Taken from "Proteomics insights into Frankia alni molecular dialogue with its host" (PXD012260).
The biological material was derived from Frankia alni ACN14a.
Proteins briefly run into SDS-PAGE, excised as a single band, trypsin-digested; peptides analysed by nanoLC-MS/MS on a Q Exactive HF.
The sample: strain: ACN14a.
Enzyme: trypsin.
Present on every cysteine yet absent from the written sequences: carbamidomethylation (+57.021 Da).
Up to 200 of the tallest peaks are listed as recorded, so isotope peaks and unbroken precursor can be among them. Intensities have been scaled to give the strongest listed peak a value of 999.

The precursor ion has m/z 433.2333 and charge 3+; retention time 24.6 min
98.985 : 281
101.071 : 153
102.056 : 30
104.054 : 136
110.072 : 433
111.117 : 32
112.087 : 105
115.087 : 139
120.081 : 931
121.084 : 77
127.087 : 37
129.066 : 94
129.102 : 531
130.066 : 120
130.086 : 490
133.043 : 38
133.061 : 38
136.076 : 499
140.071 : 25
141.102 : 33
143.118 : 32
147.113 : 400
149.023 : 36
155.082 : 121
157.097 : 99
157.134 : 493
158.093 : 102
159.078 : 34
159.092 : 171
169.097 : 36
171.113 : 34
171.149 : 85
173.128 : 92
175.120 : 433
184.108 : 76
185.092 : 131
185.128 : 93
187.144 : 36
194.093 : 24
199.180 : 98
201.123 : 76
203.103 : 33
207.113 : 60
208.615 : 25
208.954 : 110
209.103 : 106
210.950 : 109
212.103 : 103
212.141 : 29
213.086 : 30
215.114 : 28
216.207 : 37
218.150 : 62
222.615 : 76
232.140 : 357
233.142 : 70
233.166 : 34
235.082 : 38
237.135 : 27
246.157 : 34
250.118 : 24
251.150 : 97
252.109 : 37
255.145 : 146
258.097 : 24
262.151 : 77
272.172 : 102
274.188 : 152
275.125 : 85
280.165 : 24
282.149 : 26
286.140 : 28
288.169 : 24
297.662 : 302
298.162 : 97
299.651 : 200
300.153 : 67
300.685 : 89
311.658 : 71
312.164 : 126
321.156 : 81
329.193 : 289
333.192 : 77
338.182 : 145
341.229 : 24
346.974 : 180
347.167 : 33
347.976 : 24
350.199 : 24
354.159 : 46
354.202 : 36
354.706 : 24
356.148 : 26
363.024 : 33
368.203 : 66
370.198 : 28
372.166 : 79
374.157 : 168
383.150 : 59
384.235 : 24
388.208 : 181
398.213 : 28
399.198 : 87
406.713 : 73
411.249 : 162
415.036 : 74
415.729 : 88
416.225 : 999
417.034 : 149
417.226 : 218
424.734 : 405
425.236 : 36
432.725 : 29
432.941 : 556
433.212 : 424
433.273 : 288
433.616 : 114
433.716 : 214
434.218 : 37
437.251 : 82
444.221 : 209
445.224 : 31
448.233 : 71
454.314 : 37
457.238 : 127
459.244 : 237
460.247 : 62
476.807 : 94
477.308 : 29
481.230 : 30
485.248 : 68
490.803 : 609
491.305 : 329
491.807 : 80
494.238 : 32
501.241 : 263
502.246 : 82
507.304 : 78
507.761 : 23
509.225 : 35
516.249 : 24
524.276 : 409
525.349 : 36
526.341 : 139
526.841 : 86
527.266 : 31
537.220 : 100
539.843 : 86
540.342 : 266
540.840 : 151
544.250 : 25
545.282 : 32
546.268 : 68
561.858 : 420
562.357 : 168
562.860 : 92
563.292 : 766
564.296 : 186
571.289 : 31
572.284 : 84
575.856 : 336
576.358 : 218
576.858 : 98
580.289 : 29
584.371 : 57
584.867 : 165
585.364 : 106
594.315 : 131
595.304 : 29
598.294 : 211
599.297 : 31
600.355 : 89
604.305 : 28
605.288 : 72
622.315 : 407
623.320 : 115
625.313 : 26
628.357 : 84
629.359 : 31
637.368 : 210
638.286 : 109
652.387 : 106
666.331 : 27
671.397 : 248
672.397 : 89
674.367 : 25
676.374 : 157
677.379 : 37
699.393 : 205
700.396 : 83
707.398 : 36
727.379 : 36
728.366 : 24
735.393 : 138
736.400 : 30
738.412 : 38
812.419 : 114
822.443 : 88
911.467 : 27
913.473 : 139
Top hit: LHHAYLFSGPR, probability 0.99
PTMs: none
Chemical formula: C61H88N18O14
Precursor mass error: +4.1 ppm
Cleavages seen: 9 of 10
From protein: DNA-directed DNA polymerase (FRAAL0612, Q0RT17)
Organism: Frankia alni
Peak assignments: 110.072 is immonium H | 112.087 is immonium R-NH3 | 120.081 is immonium F | 121.084 is immonium F M+1 | 136.076 is immonium Y | 158.093 is y1-NH3 | 175.120 is y1 | 208.615 is y4²⁺ | 251.150 is b2 | 255.145 is y2-NH3 | 272.172 is y2 | 282.149 is y5²⁺ | 311.658 is b5²⁺ | 312.164 is y3-NH3 | 329.193 is y3 | 368.203 is b6²⁺ | 370.198 is b3-H2O | 372.166 is internal-HAY | 388.208 is b3 | 398.213 is y4-H2O | 399.198 is y4-NH3 | 416.225 is y4 | 417.226 is y4 M+1 | 459.244 is b4 | 460.247 is b4 M+1 | 485.248 is b8²⁺ | 509.225 is internal-HHAY | 524.276 is y9²⁺ | 545.282 is y5-H2O | 546.268 is y5-NH3 | 563.292 is y5 | 564.296 is y5 M+1 | 594.315 is a5 | 604.305 is b5-H2O | 622.315 is b5 | 623.320 is b5 M+1 | 676.374 is y6 | 677.379 is y6 M+1 | 707.398 is a6 | 735.393 is b6 | 736.400 is b6 M+1
Further peaks fit a co-eluting peptide: AGVRPFAPGPDGR/3 at m/z 432.90, with 129.066 is b2 | 232.140 is y2 | 347.167 is y3 | 384.235 is b4 | 444.221 is y4 | 501.241 is y5 | 598.294 is y6 | 628.357 is b6 | 699.393 is b7